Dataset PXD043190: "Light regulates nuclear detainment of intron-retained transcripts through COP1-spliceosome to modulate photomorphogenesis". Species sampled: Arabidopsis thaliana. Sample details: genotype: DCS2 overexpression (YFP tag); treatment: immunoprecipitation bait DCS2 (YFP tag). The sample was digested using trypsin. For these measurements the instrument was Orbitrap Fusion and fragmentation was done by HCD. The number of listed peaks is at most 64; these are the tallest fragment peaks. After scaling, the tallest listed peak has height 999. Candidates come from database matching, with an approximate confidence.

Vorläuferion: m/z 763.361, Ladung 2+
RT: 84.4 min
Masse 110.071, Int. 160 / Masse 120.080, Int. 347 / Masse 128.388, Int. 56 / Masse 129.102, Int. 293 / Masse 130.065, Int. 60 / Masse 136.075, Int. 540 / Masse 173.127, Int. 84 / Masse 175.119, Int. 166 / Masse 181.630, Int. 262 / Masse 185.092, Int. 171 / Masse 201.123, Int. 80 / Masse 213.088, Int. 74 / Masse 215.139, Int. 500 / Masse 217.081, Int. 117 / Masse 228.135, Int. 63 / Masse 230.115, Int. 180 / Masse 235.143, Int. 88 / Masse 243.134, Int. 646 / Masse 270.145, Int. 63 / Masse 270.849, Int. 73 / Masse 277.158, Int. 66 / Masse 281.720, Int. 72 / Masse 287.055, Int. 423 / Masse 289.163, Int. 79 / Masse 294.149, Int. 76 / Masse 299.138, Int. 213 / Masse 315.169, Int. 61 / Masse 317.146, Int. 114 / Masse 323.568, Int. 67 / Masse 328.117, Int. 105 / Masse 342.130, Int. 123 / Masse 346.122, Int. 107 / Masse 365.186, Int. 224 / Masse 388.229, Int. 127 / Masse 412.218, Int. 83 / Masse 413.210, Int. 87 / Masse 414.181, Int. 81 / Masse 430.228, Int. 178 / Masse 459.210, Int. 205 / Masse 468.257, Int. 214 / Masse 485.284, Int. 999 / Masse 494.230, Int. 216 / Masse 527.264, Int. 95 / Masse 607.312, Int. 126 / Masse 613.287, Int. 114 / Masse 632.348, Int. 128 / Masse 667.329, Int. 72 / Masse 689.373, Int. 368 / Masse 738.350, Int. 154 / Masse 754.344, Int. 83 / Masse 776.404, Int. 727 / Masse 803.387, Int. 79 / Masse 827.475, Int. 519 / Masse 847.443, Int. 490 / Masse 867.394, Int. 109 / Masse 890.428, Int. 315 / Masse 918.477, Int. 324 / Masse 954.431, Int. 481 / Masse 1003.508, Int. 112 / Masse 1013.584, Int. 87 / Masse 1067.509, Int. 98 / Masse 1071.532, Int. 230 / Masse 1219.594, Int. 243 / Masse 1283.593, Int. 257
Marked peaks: [(294.149, "y2 +M[Oxidation]K"), (365.186, "y3 +A"), (494.230, "y4 +E"), (607.312, "y5 +I"), (738.350, "y6 +M"), (867.394, "y7 +E"), (954.431, "y8 +S"), (1067.509, "y9 +L"), (1283.593, "y11 +TD"), (243.134, "b2 +IE"), (459.210, "b4 +TD"), (129.102, "y1-H2O"), (430.228, "y4-CH4SO"), (890.428, "y8-CH4SO"), (1219.594, "y11-CH4SO"), (215.139, "a2"), (328.117, "internal-ETD-H2O"), (346.122, "internal-ETD")]
ID: IETDLSEMIEAM[Oxidation]K
Posterior probability: 99%
Mods: oxidation on M12; Theoretical neutral mass: 1524.7051 Da; Bond coverage: 9 of 12; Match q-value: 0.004; Measured neutral mass: 1524.707 Da; Stretches of unproven order: I1-E2, T3-D4, M12-K13